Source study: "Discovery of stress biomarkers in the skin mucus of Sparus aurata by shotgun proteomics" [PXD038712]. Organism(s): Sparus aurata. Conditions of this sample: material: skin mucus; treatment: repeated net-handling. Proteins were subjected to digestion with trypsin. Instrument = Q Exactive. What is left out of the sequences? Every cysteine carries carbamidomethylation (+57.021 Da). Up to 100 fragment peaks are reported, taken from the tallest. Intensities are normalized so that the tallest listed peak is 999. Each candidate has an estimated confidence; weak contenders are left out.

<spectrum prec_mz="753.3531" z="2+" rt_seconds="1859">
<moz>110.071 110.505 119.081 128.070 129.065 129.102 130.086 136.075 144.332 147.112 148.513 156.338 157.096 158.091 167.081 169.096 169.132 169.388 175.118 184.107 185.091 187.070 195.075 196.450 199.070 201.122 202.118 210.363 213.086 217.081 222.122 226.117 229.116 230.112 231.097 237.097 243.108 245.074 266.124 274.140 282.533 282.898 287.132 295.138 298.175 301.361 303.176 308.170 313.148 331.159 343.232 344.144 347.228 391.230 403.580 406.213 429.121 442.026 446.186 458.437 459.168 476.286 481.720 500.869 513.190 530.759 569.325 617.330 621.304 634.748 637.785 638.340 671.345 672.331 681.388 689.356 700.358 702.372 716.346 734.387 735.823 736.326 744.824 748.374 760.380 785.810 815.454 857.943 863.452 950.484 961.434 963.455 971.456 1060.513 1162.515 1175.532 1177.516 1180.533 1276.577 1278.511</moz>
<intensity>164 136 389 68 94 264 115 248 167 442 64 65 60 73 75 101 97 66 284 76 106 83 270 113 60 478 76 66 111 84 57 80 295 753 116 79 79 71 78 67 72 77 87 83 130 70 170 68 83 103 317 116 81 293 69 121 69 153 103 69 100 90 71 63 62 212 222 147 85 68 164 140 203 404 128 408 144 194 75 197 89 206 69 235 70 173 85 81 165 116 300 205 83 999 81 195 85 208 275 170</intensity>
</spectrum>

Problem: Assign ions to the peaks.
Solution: y9+ = 1060.513 | b2+ = 230.112 | y1+ = 175.118 | y11+ = 1276.577 | y6+ = 748.374 | y9++ = 530.759 | y8+ = 963.455 | y10+ = 1175.532 | y2+ = 303.176 | y5+ = 617.330 | b2-NH3+ = 213.086 | b4+ = 446.186 | b3+ = 331.159 | b3-H2O+ = 313.148 | a2+ = 202.118 | y1-NH3+ = 158.091

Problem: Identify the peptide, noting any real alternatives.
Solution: TQTDPSQMTNVQR
Match confidence: very high

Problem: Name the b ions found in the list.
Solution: b2, b3 and b4.

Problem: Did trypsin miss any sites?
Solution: There are none.

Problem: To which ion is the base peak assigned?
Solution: m/z 1060.513, ion y9+, the last 9 residues (PSQMTNVQR), charge 1+.

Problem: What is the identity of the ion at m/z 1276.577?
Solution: m/z 1276.577: y11+, the last 11 residues (TDPSQMTNVQR), charge 1+.